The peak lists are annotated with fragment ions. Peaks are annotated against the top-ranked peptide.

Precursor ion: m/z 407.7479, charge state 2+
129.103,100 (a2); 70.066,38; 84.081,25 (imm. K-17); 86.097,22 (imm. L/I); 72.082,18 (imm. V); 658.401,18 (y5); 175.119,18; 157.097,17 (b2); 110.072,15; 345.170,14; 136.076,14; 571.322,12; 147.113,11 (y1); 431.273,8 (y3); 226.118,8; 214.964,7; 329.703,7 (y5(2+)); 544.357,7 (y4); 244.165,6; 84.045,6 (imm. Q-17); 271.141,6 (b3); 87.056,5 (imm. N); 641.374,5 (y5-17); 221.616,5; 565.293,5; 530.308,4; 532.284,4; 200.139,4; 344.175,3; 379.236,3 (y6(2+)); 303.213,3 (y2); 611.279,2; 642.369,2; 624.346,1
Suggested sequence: GVNLQRK (prob. 0.99)
Mods: none | Theoretical neutral mass: 813.4821 Da | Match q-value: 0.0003 | Protein match: WD repeat-containing protein 74 (Wdr74, Q8VCG3)

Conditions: Source species: Mus musculus. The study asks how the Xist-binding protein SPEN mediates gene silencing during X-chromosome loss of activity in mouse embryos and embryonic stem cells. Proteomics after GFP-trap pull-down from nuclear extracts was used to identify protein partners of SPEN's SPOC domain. Sample details: material: nuclear extract; extract: GFP-trap immunoprecipitate. Enzyme: trypsin. Measured on Q Exactive HF-X (HCD).